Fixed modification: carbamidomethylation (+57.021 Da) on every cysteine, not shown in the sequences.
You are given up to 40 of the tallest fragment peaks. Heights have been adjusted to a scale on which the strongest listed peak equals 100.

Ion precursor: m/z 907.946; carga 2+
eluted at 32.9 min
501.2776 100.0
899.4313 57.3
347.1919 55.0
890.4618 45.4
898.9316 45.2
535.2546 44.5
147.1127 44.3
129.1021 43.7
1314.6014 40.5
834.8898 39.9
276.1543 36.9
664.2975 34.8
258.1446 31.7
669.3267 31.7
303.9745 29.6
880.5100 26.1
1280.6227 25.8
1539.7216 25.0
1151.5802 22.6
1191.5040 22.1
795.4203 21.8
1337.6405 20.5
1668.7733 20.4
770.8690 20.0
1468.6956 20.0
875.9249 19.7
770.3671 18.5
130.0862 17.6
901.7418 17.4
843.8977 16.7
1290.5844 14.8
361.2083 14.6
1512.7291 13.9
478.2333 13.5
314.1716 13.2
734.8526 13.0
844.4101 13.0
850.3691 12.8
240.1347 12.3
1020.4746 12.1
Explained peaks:
129.1021: y1-H2O
130.0862: y1-NH3
147.1127: y1
258.1446: y2-H2O
276.1543: y2
347.1919: y3
478.2333: y4
501.2776: b4
535.2546: y5
664.2975: y6
669.3267: b12^2
734.8526: b13^2
770.3671: b14^2
770.8690: b14^2+i
795.4203: b6
834.8898: b15^2
850.3691: y8
898.9316: precursor-H2O^2
899.4313: precursor-NH3^2
1020.4746: y10
1151.5802: b10
1280.6227: b11
1314.6014: y12
1337.6405: b12
1468.6956: b13
1539.7216: b14
1668.7733: b15
Call: RKTDFFIGGEEGMAEK, probability 99%
Calculated mass: 1813.8669 Da
Matched intensity: 77%
Bond coverage: 9 of 15
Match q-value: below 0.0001
From protein: Nuclear migration protein nudC (NUDC, Q9Y266)
Taxon: Homo sapiens
Neutral mass: 1813.877 Da

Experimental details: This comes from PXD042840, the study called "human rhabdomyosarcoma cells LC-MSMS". This one is from Homo sapiens. Experimental condition: strain: RD cell line; EV-A71 strain H; material: cells; medium: DMEM with 2% FBS; treatment: EV-A71 infection + Pien Tze Huang; dose: 20 µg/mL Pien Tze Huang; MOI 0.01; time: 24 h. Digested with trypsin. The measurements used Q Exactive HF as the mass spectrometer and HCD for fragmentation.